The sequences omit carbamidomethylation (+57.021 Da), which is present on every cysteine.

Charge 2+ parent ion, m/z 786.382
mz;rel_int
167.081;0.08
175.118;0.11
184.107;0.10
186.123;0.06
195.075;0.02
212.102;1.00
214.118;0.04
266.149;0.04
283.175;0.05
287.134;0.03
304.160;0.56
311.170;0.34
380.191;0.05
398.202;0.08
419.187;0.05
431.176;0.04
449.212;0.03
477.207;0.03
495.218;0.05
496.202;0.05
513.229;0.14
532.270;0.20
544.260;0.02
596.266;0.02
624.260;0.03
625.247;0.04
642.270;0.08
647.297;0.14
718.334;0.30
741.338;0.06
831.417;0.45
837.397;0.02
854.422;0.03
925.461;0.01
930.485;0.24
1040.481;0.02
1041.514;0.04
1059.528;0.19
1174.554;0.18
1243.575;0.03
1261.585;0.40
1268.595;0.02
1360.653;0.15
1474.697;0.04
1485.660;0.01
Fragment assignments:
b2+: 212.102
y2+: 304.160
y7+: 831.417
y11+: 1261.585
b3+: 311.170
y6+: 718.334
y8+: 930.485
y4+: 532.270
y9+: 1059.528
y10+: 1174.554
y12+: 1360.653
b5+: 513.229
y5+: 647.297
y1+: 175.118
a2+: 184.107
b6+: 642.270
b4+: 398.202
internal NV-CO: 186.123
b7+: 741.338
y3+: 419.187
a3+: 283.175
b5-NH3+: 496.202
b4-H2O+: 380.191
b5-H2O+: 495.218
y13+: 1474.697
y9-H2O+: 1041.514
internal VSDE: 431.176
internal NV: 214.118
b6-NH3+: 625.247
b6-H2O+: 624.260
b8+: 854.422
y11-H2O+: 1243.575
y2-NH3+: 287.134
b12+: 1268.595
b8-NH3+: 837.397
b10+: 1040.481
b2-NH3+: 195.075
b9+: 925.461
Proposed sequence: PNVSDEVLADLDER
P(correct): 0.99
Could also be: none close
Molecular formula: C65H106N18O27; Explained intensity: 96%; Backbone bonds with an ion: 13 of 13; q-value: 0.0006; Source protein: DNA-directed RNA polymerase subunit beta (rpoB, P60281); Taxon: Mycolicibacterium smegmatis; Termini: one end was not made by the enzyme

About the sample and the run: Derived from Mycolicibacterium smegmatis. The peptides result from digestion with trypsin. Note that the data were acquired on Orbitrap Fusion Lumos with HCD fragmentation.